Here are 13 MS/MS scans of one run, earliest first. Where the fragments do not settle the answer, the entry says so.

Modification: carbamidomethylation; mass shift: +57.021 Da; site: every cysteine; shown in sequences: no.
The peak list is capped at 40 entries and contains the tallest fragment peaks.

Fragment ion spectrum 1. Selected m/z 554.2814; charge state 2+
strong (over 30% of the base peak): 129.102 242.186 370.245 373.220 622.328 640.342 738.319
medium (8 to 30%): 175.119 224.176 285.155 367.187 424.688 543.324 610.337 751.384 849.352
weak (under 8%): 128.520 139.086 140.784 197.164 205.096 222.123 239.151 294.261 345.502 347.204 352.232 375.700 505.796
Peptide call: LKQPST[Phospho]PTR
Reliability: fair
Not ruled out: LKQPS[Phospho]TPTR (speculative)
Protein: Dual specificity mitogen-activated protein kinase kinase 2 (Map2k2, Q63932)
Peak labels (first sequence): y6-H3PO4 640.342; b3 370.245; y3 373.220; b2 242.186; y6 738.319; y1 175.119; y7-H2O++ 424.688; y7-NH3 849.352; b2-H2O 224.176; b3-H2O 352.232

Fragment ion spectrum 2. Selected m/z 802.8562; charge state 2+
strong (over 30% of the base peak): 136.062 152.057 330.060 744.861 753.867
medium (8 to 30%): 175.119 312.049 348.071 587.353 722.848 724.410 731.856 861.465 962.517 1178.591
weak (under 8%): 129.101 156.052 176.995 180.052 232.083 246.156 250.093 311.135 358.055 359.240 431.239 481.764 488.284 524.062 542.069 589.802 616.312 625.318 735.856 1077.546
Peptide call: S[Phospho]TSATDTHHVELAR
Reliability: tentative
Not ruled out: STS[Phospho]ATDTHHVELAR (speculative); ST[Phospho]SATDTHHVELAR (speculative)
Protein: Branched-chain alpha-ketoacid dehydrogenase kinase (Bckdk, O55028)
Peak labels (first sequence): p-H3PO4++ 753.867; y6 724.410; y5 587.353; y8 962.517; y7 861.465; y10 1178.591; y1 175.119; y11++ 625.318; y9 1077.546; y4 488.284; y10++ 589.802; y3 359.240; y8++ 481.764; y7++ 431.239; y11-H2O++ 616.312; y2 246.156

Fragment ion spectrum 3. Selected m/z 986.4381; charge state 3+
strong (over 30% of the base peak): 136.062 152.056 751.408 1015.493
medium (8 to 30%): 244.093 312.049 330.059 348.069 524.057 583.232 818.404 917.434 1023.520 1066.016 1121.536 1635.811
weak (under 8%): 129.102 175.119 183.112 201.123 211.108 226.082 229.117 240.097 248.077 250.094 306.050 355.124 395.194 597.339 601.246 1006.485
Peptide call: EVENEQTPVS[Phospho]EPEEEKGSQPGPPVER
Reliability: good
Protein: Band 4.1-like protein 2 (Epb41l2, O70318)
Peak labels: y19-H3PO4++ 1015.493; y7 751.408; y17-H3PO4++ 917.434; y15++ 818.404; y20-H3PO4++ 1066.016; y10 1023.520; y15 1635.811; EN internal 244.093; b5-H2O 583.232; y10-NH3 1006.485; a2 201.123; EN-H2O internal 226.082; y1 175.119; b2-H2O 211.108; b2 229.117; y5 597.339; b5 601.246

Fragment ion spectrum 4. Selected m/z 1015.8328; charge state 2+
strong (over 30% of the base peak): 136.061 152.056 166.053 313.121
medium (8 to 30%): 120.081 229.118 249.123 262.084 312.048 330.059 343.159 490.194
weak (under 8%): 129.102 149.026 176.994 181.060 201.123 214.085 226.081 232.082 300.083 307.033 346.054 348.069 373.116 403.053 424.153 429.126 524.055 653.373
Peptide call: VENM[Oxidation]SSNQDGNDS[Phospho]DEFM[Oxidation]
Reliability: speculative
Not ruled out: VENM[Oxidation]SS[Phospho]NQDGNDSDEFM[Oxidation] (speculative); VENM[Oxidation]S[Phospho]SNQDGNDSDEFM[Oxidation] (speculative)
Protein: Coiled-coil domain-containing protein 25 (Ccdc25, Q78PG9)
Peak labels (first sequence): y1 166.053; y2 313.121; y2-CH4SO 249.123; immonium F 120.081; b3 343.159; b2 229.118; b4 490.194; y3-H2O 424.153; a2 201.123

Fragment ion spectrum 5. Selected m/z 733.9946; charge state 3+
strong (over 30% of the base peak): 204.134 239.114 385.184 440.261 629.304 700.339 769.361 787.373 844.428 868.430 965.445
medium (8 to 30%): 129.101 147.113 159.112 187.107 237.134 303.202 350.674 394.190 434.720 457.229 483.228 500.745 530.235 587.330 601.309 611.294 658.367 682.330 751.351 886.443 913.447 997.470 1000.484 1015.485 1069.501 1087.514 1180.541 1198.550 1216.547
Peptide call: HTFSGVASVESSS[Phospho]GEAFHVGK
Reliability: good
Protein: Alpha-2-HS-glycoprotein (AHSG, P12763)
Peak labels: b8-H2O 769.361; b6 629.304; b8 787.373; b8-H2O++ 385.184; b7 700.339; y2 204.134; b2 239.114; y4 440.261; y8 844.428; b9-H2O 868.430; y3 303.202; y6 658.367; y9-H3PO4++ 457.229; b7-H2O 682.330; b10 1015.485; y5 587.330; b5 530.235; y10-H3PO4 1000.484; b6-H2O 611.294; b9 886.443; y1-H2O 129.101; b9-H2O++ 434.720; y9-H3PO4 913.447; y11-H3PO4 1087.514; HV internal 237.134; a6 601.309; y2-NH3 187.107; b8++ 394.190; y12-H3PO4 1216.547; b7++ 350.674; y10-H3PO4++ 500.745; b10-H2O 997.470; y1 147.113

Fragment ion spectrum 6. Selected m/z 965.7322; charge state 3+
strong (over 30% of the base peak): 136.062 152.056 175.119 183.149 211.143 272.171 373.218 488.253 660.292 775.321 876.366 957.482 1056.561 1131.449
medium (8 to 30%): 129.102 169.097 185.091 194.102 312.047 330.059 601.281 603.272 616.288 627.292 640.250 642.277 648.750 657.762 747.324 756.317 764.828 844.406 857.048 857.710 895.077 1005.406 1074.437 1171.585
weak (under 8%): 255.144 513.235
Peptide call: LPSSTDKEVVDTLS[Phospho]NGS[Phospho]ETDGDDTPR
Reliability: fair
Not ruled out: LPSSTDKEVVDT[Phospho]LSNGS[Phospho]ETDGDDTPR (speculative)
Protein: Trafficking protein particle complex subunit 12 (Trappc12, Q8K2L8)
Peak labels (first sequence): y6 660.292; y3 373.218; y8 876.366; y2 272.171; y11-H3PO4 1131.449; y7 775.321; b2 211.143; b10 1056.561; b9 957.482; a2 183.149; y1 175.119; b11 1171.585; y10-H3PO4 1074.437; y6-H2O 642.277; y9 1005.406; b6 601.281; y5 603.272; PS internal 185.091; PSSTDK internal 616.288; y2-NH3 255.144

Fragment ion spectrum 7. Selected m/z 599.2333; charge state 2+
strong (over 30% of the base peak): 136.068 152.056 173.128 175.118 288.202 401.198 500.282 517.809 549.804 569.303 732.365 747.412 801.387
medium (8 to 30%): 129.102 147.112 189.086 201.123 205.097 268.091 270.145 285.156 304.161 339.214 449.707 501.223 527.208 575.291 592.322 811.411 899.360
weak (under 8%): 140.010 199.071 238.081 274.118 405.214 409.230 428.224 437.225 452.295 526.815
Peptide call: SLS[Phospho]YS[Phospho]PVER
Reliability: firm
Protein: Serine/arginine repetitive matrix protein 2 (Srrm2, Q8BTI8)
Peak labels: y4 500.282; a2 173.128; y1 175.118; y5-H3PO4 569.303; y6-H3PO4 732.365; y7-H3PO4 899.360; b3-H3PO4 270.145; b2 201.123; y2 304.161; y5-H3PO4++ 285.156

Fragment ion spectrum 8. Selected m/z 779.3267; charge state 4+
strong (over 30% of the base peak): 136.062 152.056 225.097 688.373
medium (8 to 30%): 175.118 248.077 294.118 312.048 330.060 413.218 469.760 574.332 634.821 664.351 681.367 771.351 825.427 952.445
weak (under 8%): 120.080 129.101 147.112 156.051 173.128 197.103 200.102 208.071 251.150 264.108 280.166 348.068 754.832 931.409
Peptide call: SHS[Phospho]ANDSEEFFREDDSGADLHNATNLR
Reliability: fair
Not ruled out: SHSANDS[Phospho]EEFFREDDSGADLHNATNLR (speculative)
Peak labels (first sequence): y6 688.373; b2 225.097; y7++ 413.218; y8++ 469.760; y7 825.427; y5 574.332; b3-H3PO4 294.118; y12++ 634.821; y1 175.118; p-H3PO4++++ 754.832; a2 197.103; immonium F 120.080

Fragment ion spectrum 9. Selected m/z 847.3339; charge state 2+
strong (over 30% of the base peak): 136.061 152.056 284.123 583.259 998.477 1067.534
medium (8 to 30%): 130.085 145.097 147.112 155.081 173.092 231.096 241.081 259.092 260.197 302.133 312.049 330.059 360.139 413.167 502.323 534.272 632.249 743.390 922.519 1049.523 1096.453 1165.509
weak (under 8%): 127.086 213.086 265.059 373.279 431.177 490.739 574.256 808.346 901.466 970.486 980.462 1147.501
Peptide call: ATEEPS[Phospho]GTGS[Phospho]DELIK
Reliability: good
Not ruled out: ATEEPS[Phospho]GT[Phospho]GSDELIK (speculative)
Protein: Caveolae-associated protein 1 (Cavin1, O54724)
Peak labels (first sequence): y11-H3PO4++ 583.259; b3-H2O 284.123; b2-H2O 155.081; y1 147.112; y11-H3PO4 1165.509; y7-H3PO4 743.390; b2 173.092; y11++ 632.249; a2 145.097; b4-H2O 413.167; y1-NH3 130.085; b3 302.133; TEE internal 360.139; y2 260.197; y4 502.323; y9-H3PO4 901.466; b4 431.177; y3 373.279

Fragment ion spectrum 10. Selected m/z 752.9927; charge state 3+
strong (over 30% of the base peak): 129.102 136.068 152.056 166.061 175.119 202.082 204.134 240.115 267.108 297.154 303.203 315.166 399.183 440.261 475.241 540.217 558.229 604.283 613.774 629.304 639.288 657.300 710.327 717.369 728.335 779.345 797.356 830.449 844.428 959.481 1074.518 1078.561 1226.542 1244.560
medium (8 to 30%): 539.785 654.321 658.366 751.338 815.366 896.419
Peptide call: NSITEIS[Phospho]DNEDELLEYHR
Reliability: firm
Protein: Pleckstrin homology-like domain family B member 1 (Phldb1, Q6PDH0)
Peak labels: y5 717.369; y3 475.241; y4 604.283; b2 202.082; b3 315.166; b4-NH3 399.183; y1 175.119; b3-H2O 297.154; y6 830.449; y8 1074.518; y12-H3PO4++ 751.338

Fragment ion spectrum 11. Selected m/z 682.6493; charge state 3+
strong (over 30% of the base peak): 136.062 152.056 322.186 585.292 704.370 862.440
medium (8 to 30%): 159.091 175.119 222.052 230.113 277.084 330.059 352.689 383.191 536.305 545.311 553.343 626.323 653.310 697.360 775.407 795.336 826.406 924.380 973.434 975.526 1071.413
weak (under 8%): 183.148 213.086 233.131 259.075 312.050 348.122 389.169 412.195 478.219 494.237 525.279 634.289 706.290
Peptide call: S[Phospho]RADLTAEM[Oxidation]ISAPLGDFR
Reliability: good
Not ruled out: SRADLT[Phospho]AEM[Oxidation]ISAPLGDFR (speculative)
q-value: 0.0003; Protein: Cdc42 effector protein 4 (Cdc42ep4, Q9JM96)
Peak labels (first sequence): y6 704.370; y8 862.440; y2 322.186; y15++ 826.406; y7 775.407; b8 924.380; b7-H3PO4 697.360; y9 975.526; b9 1071.413; b9-H3PO4 973.434; y6++ 352.689; b7 795.336; b6-H3PO4 626.323; y1 175.119; y12-NH3++ 653.310; EM[Oxidation] internal 277.084; PLGD internal 383.191; AEM[Oxidation] internal 348.122; b6-H2O 706.290; b5-H3PO4 525.279; y4 494.237; b4-H3PO4 412.195; EM[Oxidation]-H2O internal 259.075; b7-H2O++ 389.169

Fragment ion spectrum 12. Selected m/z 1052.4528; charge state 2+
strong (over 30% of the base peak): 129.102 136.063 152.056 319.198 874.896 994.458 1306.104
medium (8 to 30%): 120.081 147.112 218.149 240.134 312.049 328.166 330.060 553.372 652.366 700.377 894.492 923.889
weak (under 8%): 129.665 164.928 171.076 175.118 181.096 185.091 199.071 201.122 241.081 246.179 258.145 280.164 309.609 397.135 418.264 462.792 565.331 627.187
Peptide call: EKPDS[Phospho]DDDLDIESFVTAK
Reliability: good
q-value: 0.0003
Peak labels: y16-H3PO4++ 874.896; y1-H2O 129.102; y3 319.198; immonium F 120.081; y8 894.492; y16++ 923.889; b2-H2O 240.134; y2 218.149; y6 652.366; y1 147.112; y4 418.264; y5 565.331; b2 258.145; y2-NH3 201.122

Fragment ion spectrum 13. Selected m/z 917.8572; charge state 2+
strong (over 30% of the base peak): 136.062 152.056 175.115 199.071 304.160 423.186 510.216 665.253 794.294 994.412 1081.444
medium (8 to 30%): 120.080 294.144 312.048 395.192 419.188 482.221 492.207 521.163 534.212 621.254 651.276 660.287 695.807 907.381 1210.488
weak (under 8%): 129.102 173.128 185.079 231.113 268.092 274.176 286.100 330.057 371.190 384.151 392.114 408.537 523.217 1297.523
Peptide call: QLS[Phospho]ESESSLEMDDER
Reliability: firm
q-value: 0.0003; Protein: Coiled-coil domain-containing protein 6 (Ccdc6, D3YZP9)
Peak labels: y9 1081.444; y6 794.294; y2 304.160; y8 994.412; y5 665.253; y4 534.212; y10 1210.488; y7 907.381; y3 419.188; b4-NH3 521.163; y11 1297.523

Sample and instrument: Biological source: Mus musculus. Sample conditions: strain: MMTV-PyMT tumour-derived cancer cells; material: cultured tumour epithelial cells; time: 2 days; extract: phosphopeptides (TiO2 enrichment). Protease used: trypsin. Spectrometer: Q Exactive.